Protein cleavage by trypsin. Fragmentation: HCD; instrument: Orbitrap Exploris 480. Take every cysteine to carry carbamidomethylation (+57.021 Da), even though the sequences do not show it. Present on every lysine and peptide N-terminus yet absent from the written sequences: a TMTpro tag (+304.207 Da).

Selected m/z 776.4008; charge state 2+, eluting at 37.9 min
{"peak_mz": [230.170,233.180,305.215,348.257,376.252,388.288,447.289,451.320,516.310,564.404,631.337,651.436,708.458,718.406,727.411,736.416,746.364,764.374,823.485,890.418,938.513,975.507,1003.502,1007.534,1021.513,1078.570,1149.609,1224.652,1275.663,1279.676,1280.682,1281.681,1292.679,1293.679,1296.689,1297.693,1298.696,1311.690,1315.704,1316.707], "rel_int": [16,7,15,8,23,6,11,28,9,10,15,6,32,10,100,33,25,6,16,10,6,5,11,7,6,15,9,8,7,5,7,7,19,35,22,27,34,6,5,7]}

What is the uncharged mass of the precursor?
1550.787 Da, which is the difference m/z − 1.00728 multiplied by 2.

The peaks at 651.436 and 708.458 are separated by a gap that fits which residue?
The gap is 57.022, which matches glycine (G), residue mass 57.021.

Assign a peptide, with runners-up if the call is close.
AAS[Phospho]DDGSLK
Confidence: 99%

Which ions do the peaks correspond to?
{"727.411": "prec-H3PO4++", "708.458": "y4", "451.320": "y1", "746.364": "b5-H3PO4", "376.252": "b1", "823.485": "y5", "631.337": "b4-H3PO4", "305.215": "intact tag", "1078.570": "y8-H3PO4", "447.289": "b2", "1003.502": "b8-H3PO4", "564.404": "y2", "890.418": "b7-H3PO4", "516.310": "b3-H3PO4", "348.257": "a1", "1007.534": "y7-H3PO4", "938.513": "y6", "651.436": "y3"}

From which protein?
Unconventional myosin-XVIIIa (MYO18A, Q92614), residues 1996 to 2004.

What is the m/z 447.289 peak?
The ion observed at m/z 447.289 is b2. It represents the first 2 residues (AA), charge 1+.

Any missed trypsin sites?
Zero missed sites.

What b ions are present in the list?
b1 and b2.